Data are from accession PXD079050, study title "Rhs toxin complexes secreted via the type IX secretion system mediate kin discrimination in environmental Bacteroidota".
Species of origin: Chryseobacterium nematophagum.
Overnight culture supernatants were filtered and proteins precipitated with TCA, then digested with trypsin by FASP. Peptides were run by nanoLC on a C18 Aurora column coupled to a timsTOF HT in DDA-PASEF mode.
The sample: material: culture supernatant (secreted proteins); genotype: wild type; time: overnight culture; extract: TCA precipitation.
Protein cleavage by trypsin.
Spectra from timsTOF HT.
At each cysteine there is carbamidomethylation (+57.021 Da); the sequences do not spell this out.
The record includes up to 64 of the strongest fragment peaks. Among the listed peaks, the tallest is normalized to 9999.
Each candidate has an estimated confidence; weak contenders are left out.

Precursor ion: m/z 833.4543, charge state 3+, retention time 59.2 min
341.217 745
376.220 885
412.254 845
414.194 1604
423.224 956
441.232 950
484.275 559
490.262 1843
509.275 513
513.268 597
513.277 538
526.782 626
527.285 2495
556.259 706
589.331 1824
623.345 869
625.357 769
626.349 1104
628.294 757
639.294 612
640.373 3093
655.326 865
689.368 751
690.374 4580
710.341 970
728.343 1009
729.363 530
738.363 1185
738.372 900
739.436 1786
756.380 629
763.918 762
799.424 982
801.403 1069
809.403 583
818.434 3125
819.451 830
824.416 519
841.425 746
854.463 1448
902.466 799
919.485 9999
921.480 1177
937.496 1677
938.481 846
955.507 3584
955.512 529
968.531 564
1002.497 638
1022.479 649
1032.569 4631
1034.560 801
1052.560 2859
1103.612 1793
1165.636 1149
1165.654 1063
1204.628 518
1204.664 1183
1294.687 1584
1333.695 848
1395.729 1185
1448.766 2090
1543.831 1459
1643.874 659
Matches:
* LINAN[+0.9840]IVDTPLETAITQTVNGTAK: 95%
Modifications: deamidation on N5 | Elemental formula: C108H184N28O39 | Cleavages seen: 18 of 23 | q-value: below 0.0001 | Source protein: RHS repeat protein (D1632_15390, A0A3M7L862) | Residues: 817-840 | Species: Chryseobacterium nematophagum
Identified fragments: 341.217: b3, 376.220: y4, 412.254: b4, 441.232: internal TPLE, 490.262: y5, 509.275: b5-H2O, 527.285: b5, 589.331: y6, 623.345: b6-NH3, 625.357: internal PLETAI, 640.373: b6, 690.374: y7, 739.436: b7, 763.918: y15-NH3 2+, 801.403: y8-NH3, 818.434: y8, 854.463: b8, 902.466: y9-NH3, 919.485: y9, 921.480: y18-NH3 2+, 937.496: b9-H2O, 938.481: b9-NH3, 955.507: b9, 1032.569: y10, 1034.560: b10-H2O, 1052.560: b10, 1103.612: y11, 1165.654: b11, 1204.664: y12, 1294.687: b12, 1333.695: y13, 1395.729: b13, 1448.766: b14-H2O, 1543.831: y15